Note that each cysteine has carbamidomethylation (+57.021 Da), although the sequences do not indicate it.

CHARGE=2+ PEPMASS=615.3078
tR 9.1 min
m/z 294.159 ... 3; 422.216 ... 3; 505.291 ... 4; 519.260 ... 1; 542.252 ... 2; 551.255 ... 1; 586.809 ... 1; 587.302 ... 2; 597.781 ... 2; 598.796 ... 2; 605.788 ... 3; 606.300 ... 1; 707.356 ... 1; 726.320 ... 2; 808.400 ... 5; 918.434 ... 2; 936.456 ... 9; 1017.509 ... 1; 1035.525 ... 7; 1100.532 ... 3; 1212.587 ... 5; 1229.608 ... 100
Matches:
1) GHVQTSDAMRK 0.99
Chemical formula: C49H84N18O17S; Calculated mass: 1228.5983 Da; Error: +2.3 ppm; Bond coverage: 6 of 10; From protein: Acetyl-coenzyme A synthetase (CHLRE_07g353450v5, A8JFR9); Organism: Chlamydomonas reinhardtii
Fragment annotation: 294.16 b3 | 422.22 b4 | 505.29 y4 | 542.25 b10^2 | 606.30 prec-18^2 | 707.36 y6 | 808.40 y7 | 918.43 y8-18 | 936.46 y8 | 1017.51 y9-18 | 1035.53 y9 | 1229.61 prec

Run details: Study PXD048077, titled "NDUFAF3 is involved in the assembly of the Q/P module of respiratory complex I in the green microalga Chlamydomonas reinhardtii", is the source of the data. The sample was taken from Chlamydomonas reinhardtii. The study asks how mitochondrial complex I, including the ferredoxin bridge and carbonic anhydrase domain, is assembled in Chlamydomonas reinhardtii, focusing on the assembly factor NDUFAF3. Mitochondria from a strain with C-terminally 3xFLAG-tagged NDUFAF3 were used for anti-FLAG immunoprecipitations, compared with wild-type mitochondria. Protein G immunoprecipitations with or without TYKY antibodies were also run, and interacting proteins were identified by mass spectrometry. Experimental condition: material: purified mitochondria; extract: immunoprecipitation eluate. The proteins were cleaved with trypsin. Acquisition was done on Q Exactive.